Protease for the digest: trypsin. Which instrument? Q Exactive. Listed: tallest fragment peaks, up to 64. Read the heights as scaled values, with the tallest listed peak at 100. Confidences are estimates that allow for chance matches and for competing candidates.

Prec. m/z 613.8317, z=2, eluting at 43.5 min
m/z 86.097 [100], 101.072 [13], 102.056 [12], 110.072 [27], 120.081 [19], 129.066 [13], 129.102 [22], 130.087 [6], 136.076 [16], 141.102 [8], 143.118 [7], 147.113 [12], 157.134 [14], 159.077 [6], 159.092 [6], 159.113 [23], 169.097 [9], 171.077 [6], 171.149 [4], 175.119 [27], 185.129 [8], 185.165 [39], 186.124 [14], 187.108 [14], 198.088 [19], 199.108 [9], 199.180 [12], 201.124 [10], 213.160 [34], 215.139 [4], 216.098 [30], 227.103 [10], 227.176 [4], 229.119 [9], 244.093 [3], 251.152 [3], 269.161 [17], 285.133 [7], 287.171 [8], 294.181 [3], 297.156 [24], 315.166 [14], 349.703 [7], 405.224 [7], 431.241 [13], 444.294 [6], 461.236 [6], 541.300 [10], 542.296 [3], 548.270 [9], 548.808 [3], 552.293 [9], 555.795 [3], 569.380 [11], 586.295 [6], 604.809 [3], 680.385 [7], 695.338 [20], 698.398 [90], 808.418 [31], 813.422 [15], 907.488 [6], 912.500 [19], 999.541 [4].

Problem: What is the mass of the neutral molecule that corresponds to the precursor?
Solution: Neutral mass: 1225.649 Da; formula: (m/z − 1.00728) × 2.

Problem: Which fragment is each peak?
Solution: y1 +K = 147.113, y2 +F = 294.181, y3 +H = 431.241, y6 +PGL = 698.398, y6^2+ = 349.703, y7 +D = 813.422, y8 +V = 912.500, b2 +GA = 129.066, b3 +S = 216.098, b4 +V = 315.166, y1-H2O = 129.102, y1-NH3 = 130.087, b3-H2O = 198.088, b4-H2O = 297.156, a2 = 101.072, a4 = 287.171, internal AS = 159.077, internal SV-CO = 159.113, internal SV-H2O = 169.097, internal SV = 187.108, internal LH = 251.152, internal HF = 285.133, internal PGLH = 405.224, internal PGLHF = 552.293, immonium L/I = 86.097, immonium H = 110.072, immonium F = 120.081

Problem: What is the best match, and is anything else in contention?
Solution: GASVVDPGLHFK [confident]

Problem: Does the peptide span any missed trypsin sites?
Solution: No missed cleavages.

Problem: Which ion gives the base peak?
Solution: The ion immonium L/I accounts for m/z 86.097: the immonium ion of leucine or isoleucine.